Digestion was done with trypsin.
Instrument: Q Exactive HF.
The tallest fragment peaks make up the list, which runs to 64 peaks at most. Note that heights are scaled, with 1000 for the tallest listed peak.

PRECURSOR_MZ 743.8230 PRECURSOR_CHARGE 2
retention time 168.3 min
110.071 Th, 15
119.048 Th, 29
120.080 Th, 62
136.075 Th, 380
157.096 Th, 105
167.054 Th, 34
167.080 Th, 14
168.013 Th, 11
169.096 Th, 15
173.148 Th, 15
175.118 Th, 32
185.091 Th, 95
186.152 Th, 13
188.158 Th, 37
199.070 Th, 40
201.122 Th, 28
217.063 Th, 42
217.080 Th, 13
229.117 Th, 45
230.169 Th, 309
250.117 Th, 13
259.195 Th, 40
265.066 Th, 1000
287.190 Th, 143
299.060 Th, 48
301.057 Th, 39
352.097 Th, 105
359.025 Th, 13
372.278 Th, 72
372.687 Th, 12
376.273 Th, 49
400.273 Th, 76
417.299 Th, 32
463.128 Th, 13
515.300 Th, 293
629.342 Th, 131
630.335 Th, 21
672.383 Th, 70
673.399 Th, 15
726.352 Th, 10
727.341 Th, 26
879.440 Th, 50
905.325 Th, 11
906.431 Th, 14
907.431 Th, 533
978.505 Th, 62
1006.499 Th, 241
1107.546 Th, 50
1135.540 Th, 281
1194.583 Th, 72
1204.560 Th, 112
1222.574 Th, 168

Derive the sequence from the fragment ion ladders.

Since the precursor at m/z 743.8230 has charge 2+, its neutral mass is 1485.631 Da.

y series, read from the C-terminus, beginning at water plus a proton (19.018):
y1 168.013: +148.995 = C(+45.99)
y2 265.066: +97.053 = P
y3 352.097: +87.031 = S
End of the y ladder to MH+: 1134.54 = a gap that this step does not resolve

b ladder, starting at 1.007 for a proton, read from the N-terminus:
b1 287.190: +286.183 = G with the terminal +229.16
b2 400.273: +113.083 = L/I
b3 515.300: +115.027 = D
b4 629.342: +114.042 = N
b6 907.431: +278.089 = a gap that may be D + Y, or F + M, or M + M(+15.99) (this step gives no order)
b7 1006.499: +99.068 = V
b8 1135.540: +129.041 = E
b9 1222.574: +87.034 = S
Last b ion to MH+ minus water: 246.05 = a gap that may be C(+45.99) + P, or D + M (this step gives no order)

The steps fix (tmt)-GLDN[278.089 Da]VESPC(mmts), where a mass stands for residues that they leave open. L is written for L/I.

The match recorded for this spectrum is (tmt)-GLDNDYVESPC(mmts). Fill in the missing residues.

The gap of 278.089 is DY, calculated 278.090.
Peptide mass: 1485.632 Da (calculated).

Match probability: 99%
Interpreted peaks: 136.075 immonium Y, 157.096 int(SP-CO), 167.080 int(SP-H2O), 168.013 y1, 185.091 int(SP), 199.070 int(ES-H2O), 201.122 int(LD-CO), 217.080 int(ES), 229.117 int(LD), 230.169 cleaved tag, 259.195 a1, 265.066 y2, 287.190 b1, 352.097 y3, 372.278 a2, 400.273 b2, 463.128 y4-H2O, 515.300 b3, 629.342 b4, 726.352 b5-H2O, 727.341 b5-NH3, 879.440 a6, 907.431 b6, 978.505 a7, 1006.499 b7, 1107.546 a8, 1135.540 b8, 1194.583 a9, 1204.560 b9-H2O, 1222.574 b9